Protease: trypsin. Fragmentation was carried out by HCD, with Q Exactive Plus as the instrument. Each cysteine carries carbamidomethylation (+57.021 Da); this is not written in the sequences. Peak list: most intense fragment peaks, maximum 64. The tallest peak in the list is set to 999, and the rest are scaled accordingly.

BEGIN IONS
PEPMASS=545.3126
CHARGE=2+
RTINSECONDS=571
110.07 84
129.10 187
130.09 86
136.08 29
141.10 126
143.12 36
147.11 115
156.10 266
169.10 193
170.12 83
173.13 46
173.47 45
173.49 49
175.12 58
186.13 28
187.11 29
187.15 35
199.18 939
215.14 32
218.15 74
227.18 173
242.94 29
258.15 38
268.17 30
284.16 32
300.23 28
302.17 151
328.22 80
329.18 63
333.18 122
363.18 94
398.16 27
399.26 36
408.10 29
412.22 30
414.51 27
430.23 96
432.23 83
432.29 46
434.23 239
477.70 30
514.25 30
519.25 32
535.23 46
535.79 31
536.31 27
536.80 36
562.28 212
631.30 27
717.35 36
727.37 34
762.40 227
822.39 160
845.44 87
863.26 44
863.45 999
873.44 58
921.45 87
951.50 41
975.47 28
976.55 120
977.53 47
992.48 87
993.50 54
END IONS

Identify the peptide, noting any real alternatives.
#1 LITK[+72.0211]QTGEK | 0.90

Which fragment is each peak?
y1 +K at 147.11; y3 +GE at 333.18; y4 +T at 434.23; y5 +Q at 562.28; y6 +K[+72.0211] at 762.40; y7 +T at 863.45; y7(2+) at 432.23; b2 +LI at 227.18; b3 +T at 328.22; y1-18 at 129.10; y1-17 at 130.09; y2-18 at 258.15; y7-18 at 845.44; a2 at 199.18; a3 at 300.23; p-18(2+) at 536.31; p-17(2+) at 536.80; int(IT-28) at 187.15; int(IT) at 215.14; int(TK[+72.0211]-18) at 284.16; int(TK[+72.0211]) at 302.17; int(K[+72.0211]Q) at 329.18; int(TK[+72.0211]Q-18) at 412.22; int(TK[+72.0211]Q) at 430.23

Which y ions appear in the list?
y1, y3, y4, y5, y6 and y7.

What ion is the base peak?
For m/z 863.45, the assignment is y7: the last 7 residues (TKQTGEK), charge 1+.